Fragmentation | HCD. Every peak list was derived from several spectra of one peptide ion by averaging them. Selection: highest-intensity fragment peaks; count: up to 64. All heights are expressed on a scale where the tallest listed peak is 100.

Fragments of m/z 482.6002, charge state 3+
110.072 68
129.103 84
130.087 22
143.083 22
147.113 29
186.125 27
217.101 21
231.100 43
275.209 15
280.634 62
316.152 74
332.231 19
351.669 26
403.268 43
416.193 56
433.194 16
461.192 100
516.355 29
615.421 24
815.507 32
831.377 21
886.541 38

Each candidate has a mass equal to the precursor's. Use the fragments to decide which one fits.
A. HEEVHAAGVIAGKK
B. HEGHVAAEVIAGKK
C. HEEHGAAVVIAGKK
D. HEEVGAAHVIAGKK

B; HEGHVAAEVIAGKK.

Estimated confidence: 99%
Marked peaks: b4 (461.19) | y1-H2O (129.10) | b6 2+ (316.15) | imm H (110.07) | b5 2+ (280.63) | b8 2+ (416.19) | y4 (403.27) | b4 2+ (231.10) | y9 (886.54) | y8 (815.51) | y1 (147.11) | y5 (516.36) | internal-GK (186.13) | b7 2+ (351.67) | y6 (615.42) | y1-NH3 (130.09) | internal-AA (143.08) | b8 (831.38) | y3 (332.23) | a4 (433.19) | y2 (275.21)